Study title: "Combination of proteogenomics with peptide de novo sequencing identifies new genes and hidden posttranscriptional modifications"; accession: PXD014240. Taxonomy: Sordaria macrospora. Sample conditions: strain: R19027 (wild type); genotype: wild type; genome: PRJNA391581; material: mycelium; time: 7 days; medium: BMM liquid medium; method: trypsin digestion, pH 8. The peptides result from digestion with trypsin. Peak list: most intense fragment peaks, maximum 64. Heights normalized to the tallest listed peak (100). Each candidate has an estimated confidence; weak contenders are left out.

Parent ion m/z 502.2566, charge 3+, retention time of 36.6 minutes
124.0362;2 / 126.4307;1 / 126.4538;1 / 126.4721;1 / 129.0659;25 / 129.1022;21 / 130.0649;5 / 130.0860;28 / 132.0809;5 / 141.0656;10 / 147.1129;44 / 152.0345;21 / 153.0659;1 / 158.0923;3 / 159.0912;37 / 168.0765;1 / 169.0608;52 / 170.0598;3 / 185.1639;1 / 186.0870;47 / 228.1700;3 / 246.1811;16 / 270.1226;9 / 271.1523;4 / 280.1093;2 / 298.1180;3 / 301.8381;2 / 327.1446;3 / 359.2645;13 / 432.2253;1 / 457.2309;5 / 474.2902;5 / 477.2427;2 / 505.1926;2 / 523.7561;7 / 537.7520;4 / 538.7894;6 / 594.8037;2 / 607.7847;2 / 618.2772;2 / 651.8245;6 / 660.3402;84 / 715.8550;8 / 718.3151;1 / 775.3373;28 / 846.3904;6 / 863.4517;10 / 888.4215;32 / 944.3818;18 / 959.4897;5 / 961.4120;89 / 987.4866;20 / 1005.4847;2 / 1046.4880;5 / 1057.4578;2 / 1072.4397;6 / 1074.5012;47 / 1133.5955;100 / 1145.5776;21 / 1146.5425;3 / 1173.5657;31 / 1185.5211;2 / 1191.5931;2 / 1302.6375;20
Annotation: y1 +K 147.11, y2 +V 246.18, y3 +L 359.26, y4 +D 474.29, y7 +PYE 863.45, y7^2 432.23, y9^2 +GR 538.79, y10 +G 1133.60, y11^2 +W 660.34, b2 +GQ 186.09, y1-H2O 129.10, y1-NH3 130.09, y2-H2O 228.17, y11-NH3 1302.64, y11-NH3^2 651.82, y12-NH3^2 715.86, b2-H2O 168.08, b2-NH3 169.06, a2 158.09, int(GGR) 271.15, int(WGGR) 457.23, int(PYED) 505.19, int(PYEDL) 618.28, imm. W 159.09
Best match: GQWGGRPYEDLVK (99%)
Mods: none
Molecular formula: C68H101N19O20
Intensity explained: 54%
Neutral mass: 1503.748 Da